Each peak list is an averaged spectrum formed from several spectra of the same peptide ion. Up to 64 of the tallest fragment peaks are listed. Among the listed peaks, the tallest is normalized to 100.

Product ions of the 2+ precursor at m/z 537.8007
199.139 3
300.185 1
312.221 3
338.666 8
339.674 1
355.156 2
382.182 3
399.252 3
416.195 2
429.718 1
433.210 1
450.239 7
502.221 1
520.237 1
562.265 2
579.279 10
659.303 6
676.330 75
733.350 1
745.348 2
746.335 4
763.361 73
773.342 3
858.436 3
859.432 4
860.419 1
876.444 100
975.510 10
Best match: VVLSPEQFR
Confidence: 99%
Other possibilities: none
PTMs: none | Monoisotopic mass: 1073.5869 Da | Bonds covered: 6 of 8
Assignments:
876.44  y7
676.33  y5
763.36  y6
975.51  y8
579.28  y4
338.67  y5^2+
450.24  y3
659.30  y5-NH3
746.34  y6-NH3
312.22  b3
858.44  y7-H2O
382.18  y6^2+
399.25  b4
199.14  b2
355.16  internal PEQ
745.35  y6-H2O
429.72  y7-H2O^2+
433.21  y3-NH3
300.19  internal VLS
502.22  internal PEQF

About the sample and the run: Sample organism: Zea mays. Fragmentation | CID.